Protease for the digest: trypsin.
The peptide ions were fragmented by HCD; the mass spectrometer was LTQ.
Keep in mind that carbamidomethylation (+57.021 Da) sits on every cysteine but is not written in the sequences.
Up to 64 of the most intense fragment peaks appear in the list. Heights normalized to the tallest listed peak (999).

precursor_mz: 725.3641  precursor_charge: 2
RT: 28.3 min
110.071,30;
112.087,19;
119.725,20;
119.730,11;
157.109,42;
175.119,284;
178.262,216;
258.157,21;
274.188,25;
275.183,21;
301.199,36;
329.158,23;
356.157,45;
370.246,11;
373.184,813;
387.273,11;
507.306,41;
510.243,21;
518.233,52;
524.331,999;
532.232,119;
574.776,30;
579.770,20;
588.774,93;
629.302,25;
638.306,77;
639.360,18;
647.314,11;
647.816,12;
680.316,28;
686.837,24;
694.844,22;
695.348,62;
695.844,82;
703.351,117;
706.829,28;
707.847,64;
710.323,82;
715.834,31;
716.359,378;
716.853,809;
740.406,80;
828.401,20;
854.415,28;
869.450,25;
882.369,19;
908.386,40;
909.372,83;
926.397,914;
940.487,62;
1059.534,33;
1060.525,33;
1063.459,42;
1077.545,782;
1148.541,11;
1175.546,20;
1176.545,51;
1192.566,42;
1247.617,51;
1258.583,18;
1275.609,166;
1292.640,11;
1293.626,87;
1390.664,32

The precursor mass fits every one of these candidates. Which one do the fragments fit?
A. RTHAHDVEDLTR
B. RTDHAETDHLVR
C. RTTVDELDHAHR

B, RTDHAETDHLVR. The counts of b and y ions that match are 7 for A, 23 for B and 7 for C.

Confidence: firm, 99%
Assigned peaks: {"524.331": "y4", "926.397": "b8", "373.184": "b3", "716.853": "p-17(2+)", "1077.545": "y9", "716.359": "p-18(2+)", "175.119": "y1", "1275.609": "b11", "532.232": "b9(2+)", "588.774": "b10(2+)", "1293.626": "y11", "909.372": "b8-17", "710.323": "b6", "740.406": "y6", "638.306": "b11(2+)", "940.487": "y8", "1247.617": "a11", "1176.545": "b10", "356.157": "b3-17", "1063.459": "b9", "157.109": "y1-18", "1192.566": "y10", "507.306": "y4-17", "908.386": "b8-18", "1059.534": "y9-18", "1060.525": "y9-17", "110.071": "imm H", "274.188": "y2", "869.450": "y7", "629.302": "b11-18(2+)", "510.243": "b4", "258.157": "b2", "1175.546": "y10-17", "579.770": "b10-18(2+)", "112.087": "imm R-17", "1258.583": "b11-17", "639.360": "y5", "647.816": "y11(2+) 13C", "1148.541": "a10", "387.273": "y3", "370.246": "y3-17", "647.314": "y11(2+)"}